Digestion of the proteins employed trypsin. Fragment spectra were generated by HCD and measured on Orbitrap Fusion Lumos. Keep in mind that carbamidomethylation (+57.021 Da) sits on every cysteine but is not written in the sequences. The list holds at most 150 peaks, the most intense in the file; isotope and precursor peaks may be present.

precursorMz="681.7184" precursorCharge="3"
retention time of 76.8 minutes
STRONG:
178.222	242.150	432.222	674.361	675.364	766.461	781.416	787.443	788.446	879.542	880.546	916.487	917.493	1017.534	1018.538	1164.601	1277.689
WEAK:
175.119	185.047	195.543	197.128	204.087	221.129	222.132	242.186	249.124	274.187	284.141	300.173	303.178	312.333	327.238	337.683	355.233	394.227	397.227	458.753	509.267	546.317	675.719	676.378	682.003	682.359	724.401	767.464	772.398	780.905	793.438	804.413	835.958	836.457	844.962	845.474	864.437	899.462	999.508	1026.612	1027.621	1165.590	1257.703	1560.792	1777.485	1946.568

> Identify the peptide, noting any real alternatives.
GALLKPWLFTEIK[+114.0429]EQR
Reliability: 99%
Other contenders: none

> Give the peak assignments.
y1: 175.119
y2: 303.178
y3: 432.222
y4: 674.361
y4^2+: 337.683
y5: 787.443
y5^2+: 394.227
y6: 916.487
y6^2+: 458.753
y7: 1017.534
y7^2+: 509.267
y8: 1164.601
y9: 1277.689
y11^2+: 780.905
y12^2+: 844.962
b3: 242.150
b4: 355.233
b7: 766.461
b8: 879.542
b9: 1026.612
y6-NH3: 899.462
y11-NH3^2+: 772.398
y12-H2O^2+: 835.958
a4: 327.238
prec-H2O^3+: 675.719
internal FT-CO: 221.129
internal LK: 242.186
internal FT: 249.124
internal PW: 284.141
internal WL: 300.173
internal PWL: 397.227
y4 iso1: 675.364
b7 iso1: 767.464
y5 iso1: 788.446
y12-H2O^2+ iso1: 836.457
b8 iso1: 880.546
y6 iso1: 917.493
y7 iso1: 1018.538
b9 iso1: 1027.621

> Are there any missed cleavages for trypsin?
No.